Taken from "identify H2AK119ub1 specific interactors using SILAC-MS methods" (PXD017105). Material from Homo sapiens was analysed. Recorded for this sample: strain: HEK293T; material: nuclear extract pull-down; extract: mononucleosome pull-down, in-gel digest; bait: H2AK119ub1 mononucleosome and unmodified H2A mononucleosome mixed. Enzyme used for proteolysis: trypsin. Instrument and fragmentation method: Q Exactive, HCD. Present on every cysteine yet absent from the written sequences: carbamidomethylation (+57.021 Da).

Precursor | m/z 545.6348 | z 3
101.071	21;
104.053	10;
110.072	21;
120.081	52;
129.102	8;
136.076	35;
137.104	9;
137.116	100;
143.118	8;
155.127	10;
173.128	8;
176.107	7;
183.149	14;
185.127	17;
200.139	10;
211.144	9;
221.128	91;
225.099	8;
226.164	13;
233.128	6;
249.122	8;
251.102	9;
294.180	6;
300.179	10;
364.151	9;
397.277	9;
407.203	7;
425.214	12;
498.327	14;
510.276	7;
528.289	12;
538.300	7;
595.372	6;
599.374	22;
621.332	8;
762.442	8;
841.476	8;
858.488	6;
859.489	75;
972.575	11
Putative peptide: TFDYK[+8.0142]IPYTTVLR[+10.0083] - near certain, 99%
Formula: C65[13C]12H117N11[15N]6O21 | Theoretical neutral mass: 1633.8835 Da | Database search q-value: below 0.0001 | Source protein: FACT complex subunit SSRP1 (SSRP1, Q08945) | Position in protein: 229-241 | Species: Homo sapiens | Neutral mass: 1633.883 Da | Residues whose order the peaks leave open: T1-F2, Y4-K5, V11-L12
Peak annotations: y1 at 185.127; y3 at 397.277; y4 at 498.327; y5 at 599.374; y6 at 762.442; y7 at 859.489; y8 at 972.575; b2 at 249.122; b3 at 364.151; y7-H2O at 841.476; a2 at 221.128; IP-CO internal at 183.149; IP internal at 211.144; YK[+8.0142] internal at 300.179; DYK[+8.0142]I internal at 528.289; imm(F) at 120.081; imm(Y) at 136.076